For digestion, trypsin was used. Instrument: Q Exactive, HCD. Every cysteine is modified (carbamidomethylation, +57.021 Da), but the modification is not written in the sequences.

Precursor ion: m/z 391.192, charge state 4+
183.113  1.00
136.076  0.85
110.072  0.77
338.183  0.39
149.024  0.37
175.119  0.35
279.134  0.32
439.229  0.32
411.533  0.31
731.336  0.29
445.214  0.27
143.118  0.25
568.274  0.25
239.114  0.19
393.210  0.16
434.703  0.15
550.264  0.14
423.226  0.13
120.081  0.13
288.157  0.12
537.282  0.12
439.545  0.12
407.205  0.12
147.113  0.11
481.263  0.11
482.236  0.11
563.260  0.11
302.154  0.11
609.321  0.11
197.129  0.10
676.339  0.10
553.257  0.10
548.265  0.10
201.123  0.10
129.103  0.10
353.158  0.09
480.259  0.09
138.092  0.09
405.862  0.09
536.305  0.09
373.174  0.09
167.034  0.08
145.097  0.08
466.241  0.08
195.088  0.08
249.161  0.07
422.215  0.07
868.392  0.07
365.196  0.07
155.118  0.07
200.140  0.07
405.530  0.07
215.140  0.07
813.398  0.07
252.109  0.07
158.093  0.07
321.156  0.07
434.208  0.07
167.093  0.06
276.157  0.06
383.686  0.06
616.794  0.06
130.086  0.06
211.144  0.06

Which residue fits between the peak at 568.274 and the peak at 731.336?
Delta = 163.062; match: tyrosine (Y) (residue mass 163.063).

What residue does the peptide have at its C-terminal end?
It is arginine (R).

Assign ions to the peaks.
y1 +R 175.119, y2 +Y 338.183, y3 +T 439.229, y4 +E 568.274, y5 +Y 731.336, y6 +H 868.392, y6^2 434.703, y8^2 +NI 548.265, y9^2 +H 616.794, y9^3 411.533, y10^3 +T 445.214, y1-17 158.093, y2-17 321.156, y4-18 550.264, y7-18^2 482.236, b5-18 563.260, b6-18 676.339, b7-18 813.398, b7-18^2 407.205, b9-18^2 553.257, a2 201.123, internal TH 239.114, internal HN 252.109, internal THN 353.158, internal HNI 365.196, internal THNI 466.241, immonium H 110.072, immonium Y 136.076

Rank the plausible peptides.
EVTHNIHYETYR, 99%

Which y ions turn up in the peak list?
y1, y2, y3, y4, y5, y6, y8, y9 and y10.

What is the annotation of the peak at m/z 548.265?
The ion y8^2 accounts for m/z 548.265: the last 8 residues (NIHYETYR), charge 2+.